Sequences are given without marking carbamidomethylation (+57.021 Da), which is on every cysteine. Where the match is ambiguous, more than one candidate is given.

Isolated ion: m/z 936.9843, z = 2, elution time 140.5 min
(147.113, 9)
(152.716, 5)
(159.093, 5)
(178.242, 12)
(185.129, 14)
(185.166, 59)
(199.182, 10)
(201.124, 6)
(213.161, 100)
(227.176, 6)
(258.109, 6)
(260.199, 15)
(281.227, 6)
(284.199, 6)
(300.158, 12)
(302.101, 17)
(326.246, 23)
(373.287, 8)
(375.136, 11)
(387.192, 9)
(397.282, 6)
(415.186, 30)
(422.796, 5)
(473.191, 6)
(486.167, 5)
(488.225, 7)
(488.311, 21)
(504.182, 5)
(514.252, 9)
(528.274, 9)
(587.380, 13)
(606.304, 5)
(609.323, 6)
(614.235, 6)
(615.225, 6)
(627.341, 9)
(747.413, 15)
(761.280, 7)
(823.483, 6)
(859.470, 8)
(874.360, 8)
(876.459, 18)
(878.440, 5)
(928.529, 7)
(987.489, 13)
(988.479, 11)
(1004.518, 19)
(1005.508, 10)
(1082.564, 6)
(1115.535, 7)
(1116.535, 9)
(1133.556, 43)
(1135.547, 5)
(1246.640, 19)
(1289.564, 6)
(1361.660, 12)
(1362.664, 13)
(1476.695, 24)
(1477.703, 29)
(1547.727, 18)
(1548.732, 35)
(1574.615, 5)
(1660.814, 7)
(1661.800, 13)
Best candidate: VLIADDIEQECVDILK (prob. 99%)
PTMs: only the fixed ones
Molecular formula: C81H137N19O29S
Backbone bonds with an ion: 14 of 15
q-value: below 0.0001
From protein: D-3-phosphoglycerate dehydrogenase (phdh-1, O17626)
Position in protein: 8-23
Measured neutral mass: 1871.954 Da
Order not shown by the fragments: V1-L2
Matched peaks: 213.161 -> b2, 185.166 -> a2, 1133.556 -> y9, 415.186 -> internal IADD, 1477.703 -> y12 M+1, 1476.695 -> y12, 326.246 -> b3, 488.311 -> y4, 1004.518 -> y8, 1246.640 -> y10, 1547.727 -> y13, 876.459 -> y7, 302.101 -> internal ADD, 747.413 -> y6, 260.199 -> y2, 185.129 -> internal IA, 587.380 -> y5, 987.489 -> y8-NH3, 1362.664 -> y11 M+1, 300.158 -> internal IAD, 1361.660 -> y11, 375.136 -> internal CVD, 199.182 -> internal LI-CO, 1116.535 -> y9-NH3, 147.113 -> y1, 627.341 -> b6, 373.287 -> y3, 1660.814 -> y14, 1115.535 -> y9-H2O, 258.109 -> internal EQ, 609.323 -> b6-H2O, 397.282 -> b4, 473.191 -> internal DDIE, 227.176 -> internal LI, 878.440 -> y15-H2O++, 504.182 -> internal ECVD

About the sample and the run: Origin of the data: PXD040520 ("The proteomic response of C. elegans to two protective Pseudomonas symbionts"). Sample organism: Caenorhabditis elegans. Experimental condition: material: whole body; genotype: wild type; treatment: Pseudomonas lurida MYb11; time: 12 h post L4 (young adult); medium: peptone-free medium plates. Proteolysis: trypsin. How were the spectra acquired? On Orbitrap Fusion Lumos, using HCD.